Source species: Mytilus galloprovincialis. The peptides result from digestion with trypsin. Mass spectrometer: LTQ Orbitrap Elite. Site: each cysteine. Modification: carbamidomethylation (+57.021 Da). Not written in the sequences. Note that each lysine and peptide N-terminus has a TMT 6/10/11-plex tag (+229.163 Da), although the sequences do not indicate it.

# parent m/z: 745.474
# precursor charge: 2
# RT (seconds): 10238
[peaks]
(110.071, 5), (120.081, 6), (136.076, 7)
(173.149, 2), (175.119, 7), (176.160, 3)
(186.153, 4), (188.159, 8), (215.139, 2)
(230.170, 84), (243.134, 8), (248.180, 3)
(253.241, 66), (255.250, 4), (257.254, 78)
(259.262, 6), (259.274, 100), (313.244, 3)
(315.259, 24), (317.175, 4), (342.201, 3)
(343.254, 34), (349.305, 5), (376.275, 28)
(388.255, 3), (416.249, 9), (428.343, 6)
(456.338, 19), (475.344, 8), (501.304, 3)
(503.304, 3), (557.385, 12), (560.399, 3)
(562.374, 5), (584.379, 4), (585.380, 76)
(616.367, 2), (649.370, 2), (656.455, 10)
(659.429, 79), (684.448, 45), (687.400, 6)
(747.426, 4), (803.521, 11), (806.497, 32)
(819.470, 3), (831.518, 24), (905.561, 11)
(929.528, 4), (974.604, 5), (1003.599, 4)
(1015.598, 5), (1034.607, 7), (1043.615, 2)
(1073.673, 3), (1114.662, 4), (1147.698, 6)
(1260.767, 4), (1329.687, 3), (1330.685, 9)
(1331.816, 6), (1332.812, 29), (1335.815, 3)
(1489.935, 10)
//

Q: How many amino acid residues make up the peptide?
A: 9 amino acid residues.

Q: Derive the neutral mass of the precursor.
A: 1488.933 Da, which is the difference m/z − 1.00728 multiplied by 2.

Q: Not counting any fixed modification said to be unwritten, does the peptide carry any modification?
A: The answer is no.

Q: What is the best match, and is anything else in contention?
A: {"LLEVFPSVK": "99%"}

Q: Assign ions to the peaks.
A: 120.081 imm(F); 215.139 int(LE-CO); 230.170 cleaved tag; 243.134 int(LE); 315.259 a1; 342.201 int(LEV); 343.254 b1; 376.275 y1; 428.343 a2; 456.338 b2; 475.344 y2; 557.385 a3; 562.374 y3; 585.380 b3; 656.455 a4; 659.429 y4; 684.448 b4; 803.521 a5; 806.497 y5; 831.518 b5; 905.561 y6; 1015.598 b7; 1034.607 y7; 1114.662 b8; 1147.698 y8; 1489.935 precursor
Likely also present: WVTALELAK, 2+, precursor 744.96. Ions: 560.399 y3; 616.367 b3; 687.400 b4; 929.528 b6; 974.604 y7; 1073.673 y8